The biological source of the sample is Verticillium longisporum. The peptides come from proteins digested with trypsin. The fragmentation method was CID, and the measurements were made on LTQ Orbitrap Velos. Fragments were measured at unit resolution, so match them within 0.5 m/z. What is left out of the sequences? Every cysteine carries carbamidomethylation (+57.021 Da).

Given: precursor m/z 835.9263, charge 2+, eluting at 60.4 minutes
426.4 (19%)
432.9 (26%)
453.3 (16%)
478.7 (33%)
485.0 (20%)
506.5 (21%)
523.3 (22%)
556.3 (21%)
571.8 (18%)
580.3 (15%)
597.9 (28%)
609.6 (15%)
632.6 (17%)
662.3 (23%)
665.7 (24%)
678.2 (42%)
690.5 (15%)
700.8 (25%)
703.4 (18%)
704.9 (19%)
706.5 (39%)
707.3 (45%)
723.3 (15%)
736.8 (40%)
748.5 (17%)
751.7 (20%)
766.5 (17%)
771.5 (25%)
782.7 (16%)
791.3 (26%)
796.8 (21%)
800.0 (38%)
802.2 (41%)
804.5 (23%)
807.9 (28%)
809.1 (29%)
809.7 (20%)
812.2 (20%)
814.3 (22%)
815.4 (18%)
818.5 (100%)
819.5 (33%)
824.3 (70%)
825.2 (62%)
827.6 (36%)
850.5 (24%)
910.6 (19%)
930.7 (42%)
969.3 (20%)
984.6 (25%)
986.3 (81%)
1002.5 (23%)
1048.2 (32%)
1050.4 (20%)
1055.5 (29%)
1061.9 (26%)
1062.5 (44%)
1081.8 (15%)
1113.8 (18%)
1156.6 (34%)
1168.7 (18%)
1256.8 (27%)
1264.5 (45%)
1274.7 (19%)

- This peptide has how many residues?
  The peptide is 16 residues long.

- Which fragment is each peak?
  - y5+, 609.6
- y6+ +P, 706.5
- y8++ +DF, 485.0
- y9+ +S, 1055.5
- y10+ +L, 1168.7
- y13++ +SSA, 707.3
- b8+, 703.4
- b9+ +D, 818.5
- b11+ +FP, 1062.5
- b13+ +MA, 1264.5
- b9+ M+1, 819.5

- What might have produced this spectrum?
  TVGSSALSDFPMAIFK, near certain, 98%

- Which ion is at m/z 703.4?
  The signal at m/z 703.4 is annotated b8+: the first 8 residues (TVGSSALS), charge 1+.

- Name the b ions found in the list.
  b8, b9, b11 and b13.

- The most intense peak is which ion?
  m/z 818.5 is labelled b9+, which refers to the first 9 residues (TVGSSALSD), charge 1+.

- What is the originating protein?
  rhamnogalacturonan endolyase (BN1723_003773, A0A0G4M9T4), residues 435 to 450; the same sequence is also encoded elsewhere (other genes: 1).